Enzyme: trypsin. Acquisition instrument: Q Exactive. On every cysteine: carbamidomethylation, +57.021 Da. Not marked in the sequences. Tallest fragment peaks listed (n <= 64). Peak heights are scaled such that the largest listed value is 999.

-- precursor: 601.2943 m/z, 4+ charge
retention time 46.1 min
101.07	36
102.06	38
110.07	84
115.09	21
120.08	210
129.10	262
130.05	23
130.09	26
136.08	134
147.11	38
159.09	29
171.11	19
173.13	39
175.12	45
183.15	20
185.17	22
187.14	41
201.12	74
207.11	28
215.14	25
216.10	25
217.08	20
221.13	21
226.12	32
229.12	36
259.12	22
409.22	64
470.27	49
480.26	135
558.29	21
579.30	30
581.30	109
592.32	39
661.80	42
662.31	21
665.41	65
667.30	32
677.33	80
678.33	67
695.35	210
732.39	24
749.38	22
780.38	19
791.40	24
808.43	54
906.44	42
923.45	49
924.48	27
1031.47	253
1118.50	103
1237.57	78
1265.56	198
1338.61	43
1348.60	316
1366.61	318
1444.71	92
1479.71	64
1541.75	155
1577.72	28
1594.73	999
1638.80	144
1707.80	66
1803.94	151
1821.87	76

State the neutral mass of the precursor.
2401.148 Da, found by subtracting 1.00728 from the m/z and multiplying the difference by 4.

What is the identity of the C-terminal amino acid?
R (arginine).

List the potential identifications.
1) RRSQEQMDSFTLDINTAYAR [high]

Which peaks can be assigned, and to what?
175.12 y1, 409.22 y3, 480.26 y4, 581.30 y5, 695.35 y6, 808.43 y7, 923.45 y8, 1031.47 b8, 1118.50 b9, 1265.56 b10, 1366.61 b11, 1479.71 b12, 1594.73 b13, 1707.80 b14, 1821.87 b15, 677.33 y6-H2O, 678.33 y6-NH3, 791.40 y7-NH3, 906.44 y8-NH3, 1348.60 b11-H2O, 1237.57 a10, 187.14 TL-CO internal, 201.12 LD-CO internal, 215.14 TL internal, 216.10 SQ internal, 229.12 LD internal, 101.07 Imm-Q, 102.06 Imm-E, 120.08 Imm-F, 136.08 Imm-Y

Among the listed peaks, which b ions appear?
b8, b9, b10, b11, b12, b13, b14 and b15.